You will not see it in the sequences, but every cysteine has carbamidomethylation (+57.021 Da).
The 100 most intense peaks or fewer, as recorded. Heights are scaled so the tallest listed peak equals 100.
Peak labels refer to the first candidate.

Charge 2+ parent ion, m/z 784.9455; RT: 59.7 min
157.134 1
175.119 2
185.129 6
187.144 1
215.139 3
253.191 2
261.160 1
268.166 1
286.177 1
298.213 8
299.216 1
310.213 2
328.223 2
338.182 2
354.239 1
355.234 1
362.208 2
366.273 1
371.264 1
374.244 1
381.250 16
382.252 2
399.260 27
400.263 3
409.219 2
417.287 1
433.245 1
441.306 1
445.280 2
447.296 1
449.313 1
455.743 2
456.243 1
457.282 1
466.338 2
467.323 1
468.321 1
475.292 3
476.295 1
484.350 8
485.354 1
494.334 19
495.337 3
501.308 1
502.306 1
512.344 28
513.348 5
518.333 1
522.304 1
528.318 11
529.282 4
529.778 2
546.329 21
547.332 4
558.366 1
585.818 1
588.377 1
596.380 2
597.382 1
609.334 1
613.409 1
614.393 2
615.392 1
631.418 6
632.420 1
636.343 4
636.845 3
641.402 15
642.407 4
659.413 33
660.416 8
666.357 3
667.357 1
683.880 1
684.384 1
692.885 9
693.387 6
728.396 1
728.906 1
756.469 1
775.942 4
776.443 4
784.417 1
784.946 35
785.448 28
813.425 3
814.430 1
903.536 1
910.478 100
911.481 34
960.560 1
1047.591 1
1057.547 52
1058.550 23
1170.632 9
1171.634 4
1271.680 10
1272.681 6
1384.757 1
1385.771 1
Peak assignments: a2 at 157.13; y1 at 175.12; b2 at 185.13; internal IT-CO at 187.14; internal IT at 215.14; internal LF at 261.16; internal AIT-H2O at 268.17; internal AIT at 286.18; b3 at 298.21; b3 13C at 299.22; internal ITL-H2O at 310.21; internal ITL at 328.22; y2 at 338.18; internal TLF at 362.21; a4 at 371.26; b4-H2O at 381.25; b4-H2O 13C at 382.25; b4 at 399.26; b4 13C at 400.26; y3 at 409.22; y8 2+ at 455.74; y8 2+ 13C at 456.24; internal ITLF at 475.29; internal ITLF 13C at 476.30; a5 at 484.35; a5 13C at 485.35; b5-H2O at 494.33; b5-H2O 13C at 495.34; b5 at 512.34; b5 13C at 513.35; y4 at 522.30; y9 2+ at 529.28; y9 2+ 13C at 529.78; y10 2+ at 585.82; y5 at 609.33; a6 at 631.42; a6 13C at 632.42; y11 2+ at 636.34; y11 2+ 13C at 636.85; b6-H2O at 641.40; b6-H2O 13C at 642.41; b6 at 659.41; b6 13C at 660.42; y6 at 666.36; y6 13C at 667.36; y12-H2O 2+ at 683.88; y12-H2O 2+ 13C at 684.38; y12 2+ at 692.89; y12 2+ 13C at 693.39; b7 at 756.47; precursor-H2O 2+ at 775.94; precursor-H2O 2+ 13C at 776.44; precursor 2+ at 784.95; precursor 2+ 13C at 785.45; y7 at 813.43; y7 13C at 814.43; b8 at 903.54; y8 at 910.48; y8 13C at 911.48; b9 at 960.56; b10 at 1047.59; y9 at 1057.55; y9 13C at 1058.55; y10 at 1170.63; y10 13C at 1171.63; y11 at 1271.68; y11 13C at 1272.68; y12 at 1384.76; y12 13C at 1385.77
Likeliest peptide: LAITLFPFGSIAYR, probability 99%
Molecular formula: C77H117N17O18 | Calculated mass: 1567.8762 Da | Explained intensity: 90% | Bond coverage: 12 of 13 | Observed mass: 1567.876 Da

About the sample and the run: Conditions of this sample: run type: standard. The method of fragmentation was HCD. Material: synthetic peptides.